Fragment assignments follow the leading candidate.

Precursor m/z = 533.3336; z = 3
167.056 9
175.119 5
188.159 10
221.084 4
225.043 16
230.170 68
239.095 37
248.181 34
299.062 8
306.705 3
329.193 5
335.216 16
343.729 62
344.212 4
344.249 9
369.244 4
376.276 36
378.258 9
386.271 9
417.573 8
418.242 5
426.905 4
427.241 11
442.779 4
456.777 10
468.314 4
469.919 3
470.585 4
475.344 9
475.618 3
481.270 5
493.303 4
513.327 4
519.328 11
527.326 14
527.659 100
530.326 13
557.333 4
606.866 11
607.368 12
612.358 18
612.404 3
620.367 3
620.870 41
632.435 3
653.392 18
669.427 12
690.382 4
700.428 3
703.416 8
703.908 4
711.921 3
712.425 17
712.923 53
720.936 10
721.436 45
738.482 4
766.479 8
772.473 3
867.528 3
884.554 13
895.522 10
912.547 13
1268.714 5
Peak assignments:
230.170: tag ion
306.705: y3-NH3++
335.216: y4-NH3++
343.729: y4++
376.276: y1+
386.271: b1+
456.777: b6++
468.314: b2-NH3+
493.303: y7++
527.326: p-H2O+++
527.659: p-NH3+++
557.333: y8++
606.866: y9++
607.368: y9++ isotope
612.404: y3-NH3+
653.392: b4-NH3+
669.427: y4-NH3+
766.479: b5-NH3+
884.554: a6+
895.522: b6-NH3+
912.547: b6+
What it could be:
1. [TMT6plex]-RVQGLEGPRK[TMT6plex] (95%)
PTMs: a TMT 6/10/11-plex tag on the N-terminus and a TMT 6/10/11-plex tag on K10
Elemental formula: C64[13C]8H126N20[15N]2O18
Calculated monoisotopic mass: 1596.9830 Da
Mass error: -2.5 ppm
Intensity explained: 48%
Backbone bonds with an ion: 5 of 9
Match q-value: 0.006
Source protein: Nestin (NES, P48681)
Position in protein: 1133-1142
Protein's organism: Homo sapiens

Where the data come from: Source organism: Homo sapiens. Sample conditions: material: lung tissue; clinical group: never-smoker lung adenocarcinoma without EGFR or ALK alteration; extract: tryptic peptides, high-pH reversed-phase fraction, global proteome; fraction: 7. Cleavage enzyme: trypsin. The instrument was Q Exactive, and the fragmentation method was HCD.